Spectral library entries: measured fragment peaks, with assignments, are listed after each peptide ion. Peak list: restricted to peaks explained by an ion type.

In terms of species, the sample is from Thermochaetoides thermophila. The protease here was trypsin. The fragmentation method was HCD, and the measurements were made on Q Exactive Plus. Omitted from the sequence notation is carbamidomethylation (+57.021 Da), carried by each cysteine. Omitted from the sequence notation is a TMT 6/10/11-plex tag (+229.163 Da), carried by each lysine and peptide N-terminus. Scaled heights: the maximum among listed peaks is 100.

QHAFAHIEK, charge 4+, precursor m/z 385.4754
m/z 110.071, Int. 100 [imm. H]
m/z 120.081, Int. 9 [imm. F]
m/z 181.108, Int. 8 [int(HA-CO)]
m/z 191.117, Int. 3 [int(AF-CO)]
m/z 209.103, Int. 7 [int(HA)]
m/z 219.112, Int. 3 [int(AF)]
m/z 223.155, Int. 5 [int(HI-CO)]
m/z 230.170, Int. 46 [tag ion]
m/z 239.633, Int. 2 [b2-NH3++]
m/z 248.147, Int. 18 [b2++]
m/z 251.150, Int. 2 [int(HI)]
m/z 283.665, Int. 18 [b3++]
m/z 322.186, Int. 1 [int(AHI)]
m/z 330.233, Int. 11 [a1]
m/z 356.171, Int. 8 [int(HAF)]
m/z 357.199, Int. 12 [b4++]
m/z 358.228, Int. 29 [b1]
m/z 376.275, Int. 37 [y1]
m/z 378.233, Int. 9 [y4++]
m/z 392.718, Int. 7 [b5++]
m/z 413.752, Int. 3 [y5++]
m/z 427.208, Int. 5 [int(HAFA)]
m/z 461.248, Int. 3 [b6++]
m/z 467.291, Int. 4 [a2]
m/z 487.309, Int. 10 [y2-H2O]
m/z 495.287, Int. 18 [b2]
m/z 505.317, Int. 65 [y2]
m/z 522.805, Int. 2 [y7++]
m/z 538.330, Int. 2 [a3]
m/z 566.324, Int. 17 [b3]
m/z 618.402, Int. 26 [y3]
m/z 685.398, Int. 3 [a4]
m/z 713.393, Int. 17 [b4]
m/z 755.461, Int. 3 [y4]
m/z 756.433, Int. 4 [a5]
m/z 767.408, Int. 2 [b5-NH3]
m/z 784.430, Int. 20 [b5]
Estimated probability: 0.99

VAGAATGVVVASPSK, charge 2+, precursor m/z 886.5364
m/z 230.170, Int. 64 [tag ion]
m/z 301.243, Int. 21 [a1]
m/z 329.180, Int. 2 [int(ATGV)]
m/z 329.238, Int. 48 [b1]
m/z 357.211, Int. 2 [int(TGVV)]
m/z 372.280, Int. 4 [a2]
m/z 376.274, Int. 22 [y1]
m/z 400.275, Int. 27 [b2]
m/z 457.296, Int. 19 [b3]
m/z 463.307, Int. 4 [y2]
m/z 500.339, Int. 9 [a4]
m/z 528.333, Int. 37 [b4]
m/z 542.349, Int. 3 [y3-H2O]
m/z 560.359, Int. 100 [y3]
m/z 571.375, Int. 6 [a5]
m/z 599.370, Int. 41 [b5]
m/z 629.380, Int. 2 [y4-H2O]
m/z 647.391, Int. 65 [y4]
m/z 672.425, Int. 5 [a6]
m/z 700.418, Int. 32 [b6]
m/z 718.429, Int. 61 [y5]
m/z 739.430, Int. 6 [b7-H2O]
m/z 757.439, Int. 33 [b7]
m/z 799.487, Int. 2 [y6-H2O]
m/z 817.497, Int. 45 [y6]
m/z 828.512, Int. 10 [a8]
m/z 856.507, Int. 62 [b8]
m/z 877.532, Int. 27 [parent-H2O++]
m/z 898.550, Int. 2 [y7-H2O]
m/z 916.566, Int. 42 [y7]
m/z 927.581, Int. 3 [a9]
m/z 955.575, Int. 56 [b9]
m/z 1015.635, Int. 8 [y8]
m/z 1026.652, Int. 2 [a10]
m/z 1054.644, Int. 42 [b10]
m/z 1072.654, Int. 27 [y9]
m/z 1125.680, Int. 36 [b11]
m/z 1173.702, Int. 23 [y10]
m/z 1184.718, Int. 3 [a12]
m/z 1194.708, Int. 4 [b12-H2O]
m/z 1212.713, Int. 28 [b12]
m/z 1244.738, Int. 17 [y11]
m/z 1315.778, Int. 5 [y12]
m/z 1372.797, Int. 17 [y13]
m/z 1396.800, Int. 2 [b14]
m/z 1425.822, Int. 2 [y14-H2O]
m/z 1443.833, Int. 24 [y14]
Estimated probability: 0.99